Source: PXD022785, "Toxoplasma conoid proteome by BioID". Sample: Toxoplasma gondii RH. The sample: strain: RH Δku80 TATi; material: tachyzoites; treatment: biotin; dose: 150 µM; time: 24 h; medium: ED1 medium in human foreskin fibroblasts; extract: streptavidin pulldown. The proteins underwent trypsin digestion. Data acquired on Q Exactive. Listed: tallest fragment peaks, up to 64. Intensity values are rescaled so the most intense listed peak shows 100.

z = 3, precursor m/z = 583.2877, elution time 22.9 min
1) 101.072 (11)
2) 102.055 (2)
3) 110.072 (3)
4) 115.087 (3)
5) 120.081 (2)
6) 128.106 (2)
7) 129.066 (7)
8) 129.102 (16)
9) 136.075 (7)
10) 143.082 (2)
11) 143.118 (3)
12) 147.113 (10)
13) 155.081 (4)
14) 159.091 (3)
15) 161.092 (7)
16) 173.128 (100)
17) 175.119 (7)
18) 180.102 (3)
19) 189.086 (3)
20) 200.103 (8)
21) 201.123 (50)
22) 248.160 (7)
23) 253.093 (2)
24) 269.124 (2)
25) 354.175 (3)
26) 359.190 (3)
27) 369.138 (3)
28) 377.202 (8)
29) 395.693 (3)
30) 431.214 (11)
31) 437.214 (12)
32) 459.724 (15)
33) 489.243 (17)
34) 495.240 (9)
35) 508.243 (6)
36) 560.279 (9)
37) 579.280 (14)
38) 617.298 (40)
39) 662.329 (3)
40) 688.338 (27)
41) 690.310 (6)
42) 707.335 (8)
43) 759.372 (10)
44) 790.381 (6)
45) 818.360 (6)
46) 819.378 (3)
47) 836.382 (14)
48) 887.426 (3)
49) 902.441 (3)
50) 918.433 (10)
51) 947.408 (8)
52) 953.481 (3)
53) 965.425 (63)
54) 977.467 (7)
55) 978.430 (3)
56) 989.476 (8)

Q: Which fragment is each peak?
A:
101.072  imm(Q)
102.055  imm(E)
155.081  b_2
175.119  y_1
200.103  internal-AGA
269.124  b_4
354.175  internal-PGAQ
437.214  b_6
489.243  y_4
560.279  y_5
579.280  y_13²⁺
617.298  y_6
662.329  b_9
688.338  y_7
759.372  y_8
790.381  b_10
887.426  y_10
918.433  b_12
989.476  b_13

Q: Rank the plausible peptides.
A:
* GPGGPAPGAQAGAAAGAGQER (0.99)

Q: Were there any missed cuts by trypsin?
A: Zero.

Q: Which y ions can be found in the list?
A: y1, y4, y5, y6, y7, y8, y10 and y13.